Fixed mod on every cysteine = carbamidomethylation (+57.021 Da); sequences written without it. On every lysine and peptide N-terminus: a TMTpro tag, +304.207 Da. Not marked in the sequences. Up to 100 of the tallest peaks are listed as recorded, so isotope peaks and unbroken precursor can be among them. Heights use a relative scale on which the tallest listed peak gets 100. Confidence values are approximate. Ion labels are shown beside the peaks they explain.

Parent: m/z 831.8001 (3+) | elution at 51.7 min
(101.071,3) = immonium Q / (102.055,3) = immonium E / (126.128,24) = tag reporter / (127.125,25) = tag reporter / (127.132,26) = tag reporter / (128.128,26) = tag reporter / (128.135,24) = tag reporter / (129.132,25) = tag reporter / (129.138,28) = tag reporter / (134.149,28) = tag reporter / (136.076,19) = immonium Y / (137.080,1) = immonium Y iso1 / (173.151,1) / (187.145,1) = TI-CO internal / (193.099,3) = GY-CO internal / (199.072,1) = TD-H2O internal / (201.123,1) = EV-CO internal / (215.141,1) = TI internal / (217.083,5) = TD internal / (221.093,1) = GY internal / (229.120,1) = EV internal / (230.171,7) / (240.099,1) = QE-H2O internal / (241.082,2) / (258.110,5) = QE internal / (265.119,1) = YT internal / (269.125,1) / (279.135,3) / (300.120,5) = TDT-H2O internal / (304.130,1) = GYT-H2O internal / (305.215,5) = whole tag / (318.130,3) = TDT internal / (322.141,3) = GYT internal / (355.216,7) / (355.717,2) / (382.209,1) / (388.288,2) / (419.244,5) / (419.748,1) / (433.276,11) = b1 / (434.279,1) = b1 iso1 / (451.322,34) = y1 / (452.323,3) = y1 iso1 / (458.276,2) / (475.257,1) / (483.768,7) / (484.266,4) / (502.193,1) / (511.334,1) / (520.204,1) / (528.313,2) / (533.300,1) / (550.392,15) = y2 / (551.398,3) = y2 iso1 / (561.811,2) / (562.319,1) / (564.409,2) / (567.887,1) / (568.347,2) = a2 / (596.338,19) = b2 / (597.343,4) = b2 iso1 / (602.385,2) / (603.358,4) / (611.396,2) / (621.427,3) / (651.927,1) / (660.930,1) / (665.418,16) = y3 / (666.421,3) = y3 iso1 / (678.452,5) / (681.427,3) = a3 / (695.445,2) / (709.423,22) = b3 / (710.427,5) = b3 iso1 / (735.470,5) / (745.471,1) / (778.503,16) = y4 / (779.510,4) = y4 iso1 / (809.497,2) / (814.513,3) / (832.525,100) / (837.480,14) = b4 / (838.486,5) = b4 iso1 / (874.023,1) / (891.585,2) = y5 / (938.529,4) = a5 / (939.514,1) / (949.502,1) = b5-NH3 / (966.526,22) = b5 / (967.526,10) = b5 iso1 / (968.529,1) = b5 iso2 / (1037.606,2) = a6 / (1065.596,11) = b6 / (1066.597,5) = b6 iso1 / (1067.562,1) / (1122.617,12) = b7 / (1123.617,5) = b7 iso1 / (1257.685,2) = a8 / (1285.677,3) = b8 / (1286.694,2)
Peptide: QYLQEVGYTDTILDVK
Estimated confidence: confident
Molecular formula: C101[13C]14H183N21[15N]4O35 | Precursor error: +5.0 ppm | Intensity explained: 73% | Bonds covered: 13 of 15 | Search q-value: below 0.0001 | Protein: Striatin (Strn, O55106) | Location: 164-179 | Measured neutral mass: 2492.378 Da | Residues whose order the peaks leave open: T9-T11

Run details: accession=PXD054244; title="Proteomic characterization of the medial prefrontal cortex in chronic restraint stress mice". Organism: Mus musculus. Sample conditions: material: medial prefrontal cortex. The digesting enzyme was trypsin. Data were collected on Orbitrap Fusion Lumos.